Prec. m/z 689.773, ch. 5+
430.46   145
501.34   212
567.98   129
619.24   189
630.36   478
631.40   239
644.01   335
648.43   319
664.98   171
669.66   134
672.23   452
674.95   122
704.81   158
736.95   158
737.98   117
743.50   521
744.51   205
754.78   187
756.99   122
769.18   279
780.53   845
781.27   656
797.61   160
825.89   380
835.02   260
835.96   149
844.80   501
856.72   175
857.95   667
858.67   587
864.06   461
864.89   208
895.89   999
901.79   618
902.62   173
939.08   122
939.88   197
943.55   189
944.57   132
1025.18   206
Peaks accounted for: 501.34 y5, 630.36 y6, 743.50 y7, 943.55 y9, 664.98 b17+++, 756.99 b19+++, 780.53 b20+++, 835.02 b21+++, 864.06 b22+++, 901.79 b23+++, 1025.18 b27+++, 631.40 y6 iso1, 744.51 y7 iso1, 944.57 y9 iso1
Putative peptide: M(ox)KDVLQITPHEIKDTLIEM(ox)AYSLIEAGLIK, fairly high, 90%
Mods: oxidation on M1 and oxidation on M19
Molecular formula: C154H258N36O48S2
Intensity explained: 38%
Backbone bonds with an ion: 9 of 29
Neutral mass: 3443.829 Da

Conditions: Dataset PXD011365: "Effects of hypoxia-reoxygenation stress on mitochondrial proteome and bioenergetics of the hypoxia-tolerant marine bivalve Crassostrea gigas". Sample organism: Magallana gigas. Conditions of this sample: material: gill mitochondria; extract: phosphoprotein-enriched mitochondrial proteins. Digestion protease: trypsin. Expect fragment mass errors of up to 0.5 m/z.